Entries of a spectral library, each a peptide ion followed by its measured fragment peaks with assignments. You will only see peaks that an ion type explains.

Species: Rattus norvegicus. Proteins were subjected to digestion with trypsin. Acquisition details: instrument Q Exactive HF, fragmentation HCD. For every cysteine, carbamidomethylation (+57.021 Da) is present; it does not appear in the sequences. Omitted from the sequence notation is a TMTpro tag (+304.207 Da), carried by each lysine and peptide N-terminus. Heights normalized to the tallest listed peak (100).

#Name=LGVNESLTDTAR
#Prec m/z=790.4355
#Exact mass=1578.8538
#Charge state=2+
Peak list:
158.093 15 (y1-NH3)
173.093 6 (internal TA)
175.119 53 (y1)
229.130 7 (y2-NH3)
244.093 7 (internal NE)
246.156 8 (y2)
271.140 4 (internal GVN)
305.215 37 (intact tag)
330.177 5 (y3-NH3)
347.204 100 (y3)
390.304 21 (a1)
418.299 32 (b1)
445.205 5 (y4-NH3)
462.231 7 (y4)
475.321 21 (b2)
546.395 5 (a3)
563.279 5 (y5)
574.389 17 (b3)
676.364 5 (y6)
688.432 11 (b4)
763.396 23 (y7)
817.476 9 (b5)
886.498 8 (b6-H2O)
904.506 9 (b6)
989.456 5 (y9-NH3)
1006.481 8 (y9)
1105.547 4 (y10)
1162.572 18 (y11)
Confidence: 0.99

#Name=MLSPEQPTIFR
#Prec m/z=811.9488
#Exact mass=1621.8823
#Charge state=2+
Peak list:
120.081 41 (F immonium)
158.093 27 (y1-NH3)
175.119 100 (y1)
305.161 21 (y2-NH3)
305.214 91 (intact tag)
322.188 13 (y2)
355.161 47 (internal PEQ)
408.260 26 (a1)
436.255 67 (b1)
549.340 33 (b2)
616.346 22 (y5-NH3)
618.360 15 (b3-H2O)
633.372 32 (y5)
636.372 58 (b3)
761.431 38 (y6)
862.467 25 (b5)
987.526 39 (y8)
990.526 15 (b6)
1074.558 17 (y9)
1187.643 27 (y10)
Confidence: 0.99

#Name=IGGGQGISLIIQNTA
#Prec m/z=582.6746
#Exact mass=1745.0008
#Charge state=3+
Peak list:
173.092 10 (y2-H2O)
173.129 23 (internal IS-CO)
183.113 8 (internal IS-H2O)
186.087 15 (internal GQ)
188.103 7 (internal NT-CO)
191.103 18 (y2)
198.087 7 (internal NT-H2O)
199.181 21 (internal LI-CO)
201.123 36 (internal IS)
216.098 17 (internal NT)
227.175 17 (internal LI)
240.134 19 (internal GIS-H2O)
242.150 22 (internal IQ)
243.109 21 (internal QN)
258.145 8 (internal GIS)
287.135 21 (y3-H2O)
288.119 9 (y3-NH3)
296.197 8 (internal ISL-H2O)
305.214 21 (intact tag)
314.207 30 (internal ISL)
390.303 22 (a1)
415.193 12 (y4-H2O)
418.298 72 (b1)
475.320 40 (b2)
532.341 56 (b3)
589.363 52 (b4)
689.427 12 (a5)
717.421 52 (b5)
757.416 10 (b6-NH3)
774.443 100 (b6)
956.548 25 (b8-H2O)
974.558 9 (b8)
Confidence: 0.99